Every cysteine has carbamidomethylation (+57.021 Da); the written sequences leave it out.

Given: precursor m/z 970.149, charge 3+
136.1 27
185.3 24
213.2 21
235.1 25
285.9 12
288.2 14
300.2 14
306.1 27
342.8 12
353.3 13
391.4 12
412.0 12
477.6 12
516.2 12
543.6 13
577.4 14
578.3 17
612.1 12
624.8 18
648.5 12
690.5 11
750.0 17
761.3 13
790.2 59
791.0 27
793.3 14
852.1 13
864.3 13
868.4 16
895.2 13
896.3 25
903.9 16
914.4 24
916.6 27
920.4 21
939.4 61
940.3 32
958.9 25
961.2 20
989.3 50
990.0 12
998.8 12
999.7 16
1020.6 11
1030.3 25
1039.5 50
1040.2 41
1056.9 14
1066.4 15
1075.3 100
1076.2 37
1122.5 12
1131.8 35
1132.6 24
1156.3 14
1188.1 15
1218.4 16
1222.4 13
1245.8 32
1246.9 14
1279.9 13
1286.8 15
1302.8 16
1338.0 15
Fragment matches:
577.4 y5
761.3 y14²⁺
790.2 y15²⁺ +G
896.3 y17²⁺ +PD
939.4 y18²⁺ +S
989.3 y19²⁺ +V
1039.5 y20²⁺ +T
1075.3 y21²⁺ +A
1131.8 y22²⁺ +L
1188.1 y23²⁺ +L
1245.8 y24²⁺ +D
1338.0 y26²⁺ +AI
235.1 b2 +YA
306.1 b3 +A
288.2 b3-H2O
914.4 b9-H2O
136.1 immonium Y
Peptide: YAAIDLLATVSPDGGTDRDTLADAVMTR
Posterior probability: 0.98
Theoretical neutral mass: 2907.4284 Da
Share of listed intensity explained: 42%
Bonds covered: 13 of 27
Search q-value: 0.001

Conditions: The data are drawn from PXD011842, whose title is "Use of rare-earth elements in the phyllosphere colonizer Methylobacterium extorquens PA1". The sample material stems from Methylorubrum extorquens PA1. Sample details: strain: PA1; material: bacterial cells. Digestion of the proteins employed trypsin. Instrument: Orbitrap Fusion; fragmentation: HCD. MS2 resolution: low (0.5 m/z tolerance).